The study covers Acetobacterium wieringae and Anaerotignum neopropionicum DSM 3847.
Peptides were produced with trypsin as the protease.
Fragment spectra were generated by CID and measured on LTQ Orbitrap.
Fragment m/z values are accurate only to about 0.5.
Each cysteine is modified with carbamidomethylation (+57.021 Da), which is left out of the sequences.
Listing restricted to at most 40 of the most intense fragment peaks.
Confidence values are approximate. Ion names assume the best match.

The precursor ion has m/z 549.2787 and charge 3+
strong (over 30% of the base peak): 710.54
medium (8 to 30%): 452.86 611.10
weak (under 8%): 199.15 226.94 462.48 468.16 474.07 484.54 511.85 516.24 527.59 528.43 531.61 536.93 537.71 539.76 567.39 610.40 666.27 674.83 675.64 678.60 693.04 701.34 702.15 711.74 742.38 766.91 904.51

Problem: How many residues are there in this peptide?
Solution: Residues: 15.

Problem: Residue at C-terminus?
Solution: That is lysine (K).

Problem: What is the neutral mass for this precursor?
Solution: Result 1644.814 Da; calc: (m/z − 1.00728) × 3.

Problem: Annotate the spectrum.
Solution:
199.15 → a2
452.86 → y8^2+
474.07 → y13^3+
539.76 → b11-H2O^2+
567.39 → y10^2+
611.10 → y11^2+
674.83 → y12^2+
678.60 → y6
701.34 → y13-H2O^2+
710.54 → y13^2+
742.38 → b7
766.91 → y14^2+
904.51 → y8

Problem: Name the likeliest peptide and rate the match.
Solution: LIAQSNDPEAGKQM(+15.99)K
Est. probability: 99%